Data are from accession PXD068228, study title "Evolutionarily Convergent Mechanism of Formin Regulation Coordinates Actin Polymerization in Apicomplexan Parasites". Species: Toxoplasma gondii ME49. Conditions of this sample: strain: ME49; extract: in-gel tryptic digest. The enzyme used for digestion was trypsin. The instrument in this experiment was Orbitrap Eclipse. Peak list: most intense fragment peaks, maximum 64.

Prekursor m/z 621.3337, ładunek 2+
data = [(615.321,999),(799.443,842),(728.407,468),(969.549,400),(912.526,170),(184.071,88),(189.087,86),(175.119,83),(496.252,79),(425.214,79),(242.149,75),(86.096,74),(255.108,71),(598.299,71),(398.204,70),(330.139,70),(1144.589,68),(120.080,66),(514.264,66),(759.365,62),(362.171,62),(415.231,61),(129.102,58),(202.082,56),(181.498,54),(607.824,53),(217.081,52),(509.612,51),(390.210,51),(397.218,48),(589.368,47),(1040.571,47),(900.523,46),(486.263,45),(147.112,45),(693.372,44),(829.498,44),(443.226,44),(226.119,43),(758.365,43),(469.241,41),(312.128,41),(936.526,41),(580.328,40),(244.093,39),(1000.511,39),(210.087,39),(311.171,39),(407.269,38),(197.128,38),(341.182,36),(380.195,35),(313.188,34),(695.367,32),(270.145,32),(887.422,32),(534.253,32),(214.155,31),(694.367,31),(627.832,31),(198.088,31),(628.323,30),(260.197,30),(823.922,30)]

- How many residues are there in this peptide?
  It contains 13 residues.

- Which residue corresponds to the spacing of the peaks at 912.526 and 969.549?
  The residue matching the gap of 57.023 is glycine (G), residue mass 57.021.

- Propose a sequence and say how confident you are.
  1. GGSAGLALPQSQR, probability 99%

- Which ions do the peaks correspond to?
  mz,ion
615.321,y(5)
799.443,y(7)
728.407,y(6)
969.549,y(9)
912.526,y(8)
184.071,b(3)-H2O
175.119,y(1)
496.252,b(7)-H2O
425.214,b(6)-H2O
242.149,int(AGL)
86.096,immonium L/I
255.108,b(4)-H2O
598.299,y(5)-NH3
330.139,b(5)
514.264,b(7)
415.231,a(6)
202.082,b(3)
390.210,y(3)
443.226,b(6)
226.119,int(PQ)
312.128,b(5)-H2O
313.188,int(AGLA)

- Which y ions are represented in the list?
  y1, y3, y5, y6, y7, y8 and y9.

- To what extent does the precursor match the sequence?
  The m/z should be 621.3335 in theory, so the error is +0.4 ppm.

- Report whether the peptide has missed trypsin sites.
  No, none.

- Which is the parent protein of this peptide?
  DNA-directed RNA polymerase subunit (POLR1A, S8F472), residues 169 to 181.